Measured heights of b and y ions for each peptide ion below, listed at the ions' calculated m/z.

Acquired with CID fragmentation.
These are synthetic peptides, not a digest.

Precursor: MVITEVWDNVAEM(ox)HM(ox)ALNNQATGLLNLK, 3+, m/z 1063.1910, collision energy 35
344.20 2 b3
374.24 4 y3
415.26 1 y8++
445.25 2 b4
487.32 5 y4
574.29 6 b5
593.33 1 y11++
600.41 2 y5
649.88 2 y12++
657.43 5 y6
673.36 9 b6
685.39 1 y13++
758.48 11 y7
827.44 8 y15++
829.51 10 y8
836.38 1 b14++
859.44 7 b7
900.96 11 y16++
909.90 3 b15++
945.42 7 b16++
957.57 11 y9
965.48 16 y17++
974.47 8 b8
1001.00 33 y18++
1001.96 16 b17++
1050.53 7 y19++
1071.62 6 y10
1088.51 2 b9
1107.55 25 y20++
1116.00 4 b19++
1165.07 24 y21++
1180.03 6 b20++
1185.66 16 y11
1187.58 13 b10
1215.55 10 b21++
1258.61 100 b11
1266.07 4 b22++
1294.58 2 b23++
1298.74 12 y12
1307.64 47 y23++
1351.12 6 b24++
1369.78 3 y13
1372.16 22 y24++
1387.66 3 b12
1407.67 7 b25++
1422.69 36 y25++
1464.69 5 b26++
1479.23 21 y26++
1516.82 2 y14
1521.23 4 b27++
1528.76 1 y27++
1534.69 2 b13
1671.75 1 b14

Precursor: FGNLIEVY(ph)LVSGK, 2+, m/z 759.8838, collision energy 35
291.17 13 y3
319.14 25 b3
373.68 2 y6++
390.23 9 y4
423.21 1 y7++
432.22 26 b4
503.32 12 y5
544.28 7 y9++
545.31 41 b5
600.82 11 y10++
657.84 23 y11++
674.35 28 b6
686.35 22 y12++
746.35 71 y6
773.42 9 b7
845.42 41 y7
974.46 58 y8
1016.45 12 b8
1087.54 100 y9
1129.53 8 b9
1200.63 14 y10
1228.60 18 b10
1314.67 1 y11
1315.63 11 b11
1371.69 4 y12
1372.65 8 b12

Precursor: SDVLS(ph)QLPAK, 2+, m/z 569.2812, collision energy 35
203.07 5 b2
218.15 5 y2
302.13 35 b3
315.20 100 y3
415.22 18 b4
418.72 5 y7++
428.29 19 y4
468.25 40 y8++
525.77 5 y9++
556.35 9 y5
582.22 2 b5
710.28 2 b6
723.34 57 y6
823.36 38 b7
836.43 35 y7
920.41 2 b8
935.50 12 y8
991.45 5 b9

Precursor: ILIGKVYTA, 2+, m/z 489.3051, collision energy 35
191.10 3 y2
227.18 43 b2
340.26 7 b3
354.17 1 y3
376.22 7 y7++
432.76 2 y8++
444.78 9 b8++
581.33 2 y5
624.44 2 b6
638.35 25 y6
751.43 100 y7
787.51 5 b7
864.52 2 y8
888.56 3 b8

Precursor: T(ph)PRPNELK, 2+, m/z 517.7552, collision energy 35
260.20 6 y2
378.72 3 y6++
427.25 100 y7++
435.18 1 b3
600.34 2 y5
775.31 3 b6

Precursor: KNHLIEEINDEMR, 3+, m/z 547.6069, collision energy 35
175.12 5 y1
218.10 2 y3++
243.15 3 b2
275.62 1 y4++
303.69 4 b5++
306.16 18 y2
332.64 12 y5++
368.21 7 b6++
380.20 6 b3
389.18 12 y6++
432.73 24 b7++
435.20 17 y3
453.70 4 y7++
489.27 100 b8++
493.29 10 b4
518.22 12 y8++
550.23 2 y4
574.77 3 y9++
603.81 13 b10++
606.37 21 b5
631.31 8 y10++
664.27 84 y5
668.33 9 b11++
699.84 58 y11++
733.85 4 b12++
735.41 12 b6
756.86 5 y12++
777.36 12 y6
864.46 21 b7
906.40 4 y7
977.54 7 b8
1035.44 1 y8

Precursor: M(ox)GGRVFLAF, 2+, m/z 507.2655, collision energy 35
166.09 16 y1
237.12 17 y2
332.67 2 b6++
350.21 3 y3
389.21 18 b7++
418.19 2 b4
424.73 100 b8++
497.28 3 y4
517.26 3 b5
664.32 9 b6
777.41 36 b7
848.44 36 b8

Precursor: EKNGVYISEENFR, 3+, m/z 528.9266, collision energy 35
175.12 5 y1
215.11 1 b4++
258.14 3 b2
283.14 1 y4++
322.19 15 y2
346.17 7 b6++
347.66 12 y5++
372.19 4 b3
391.18 87 y6++
402.72 48 b7++
429.21 5 b4
436.23 43 y3
446.23 37 b8++
447.72 35 y7++
510.75 67 b9++
565.27 100 y4
575.27 32 b10++
578.79 2 y9++
607.30 4 y10++
632.30 12 b11++
664.32 3 y11++
691.34 43 b6
694.32 57 y5
705.83 6 b12++
728.36 6 y12++
781.35 96 y6
804.43 49 b7
891.46 9 b8
894.43 3 y7
1020.50 2 b9